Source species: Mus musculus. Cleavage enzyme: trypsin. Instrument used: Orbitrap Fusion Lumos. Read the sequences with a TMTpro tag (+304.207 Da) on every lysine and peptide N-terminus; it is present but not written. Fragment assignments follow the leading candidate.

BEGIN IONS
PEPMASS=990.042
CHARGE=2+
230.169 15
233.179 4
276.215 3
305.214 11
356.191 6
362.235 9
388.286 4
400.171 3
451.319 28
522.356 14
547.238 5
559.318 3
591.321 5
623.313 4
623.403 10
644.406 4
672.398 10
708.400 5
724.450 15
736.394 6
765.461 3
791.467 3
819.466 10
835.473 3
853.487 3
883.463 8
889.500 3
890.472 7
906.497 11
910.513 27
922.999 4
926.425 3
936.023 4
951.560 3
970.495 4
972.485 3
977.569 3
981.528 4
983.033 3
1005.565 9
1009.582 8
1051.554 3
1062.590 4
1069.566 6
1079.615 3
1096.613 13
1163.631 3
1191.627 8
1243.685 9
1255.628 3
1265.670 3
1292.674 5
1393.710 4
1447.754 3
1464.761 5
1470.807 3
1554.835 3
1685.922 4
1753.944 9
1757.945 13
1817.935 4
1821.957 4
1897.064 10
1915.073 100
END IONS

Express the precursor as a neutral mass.
A neutral mass of 1978.069 Da follows from (m/z − 1.00728) × 2.

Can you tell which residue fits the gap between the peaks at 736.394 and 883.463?
The gap equals 147.069 and corresponds to phenylalanine (F), which has a residue mass of 147.068.

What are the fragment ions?
451.319: y1 +K | 522.356: y2 +A | 623.403: y3 +T | 724.450: y4 +T | 853.487: y5 +E | 910.513: y6 +G | 1009.582: y7 +V | 1096.613: y8 +S | 1243.685: y9 +F | 1470.807: y12 +GGL | 362.235: b1 +G | 623.313: b4 +M[Oxidation]GG | 736.394: b5 +L | 883.463: b6 +F | 970.495: b7 +S | 1069.566: b8 +V | 1255.628: b10 +GE | 559.318: b4-CH4SO | 672.398: b5-CH4SO | 819.466: b6-CH4SO | 906.497: b7-CH4SO | 1005.565: b8-CH4SO | 1051.554: b8-H2O | 1062.590: b9-CH4SO | 1191.627: b10-CH4SO | 1292.674: b11-CH4SO | 1464.761: b13-CH4SO | 708.400: a5 | 981.528: precursor-NH3²⁺ | 305.214: tag ion

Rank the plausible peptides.
GM[Oxidation]GGLFSVGETTAK
Probability correct: 99%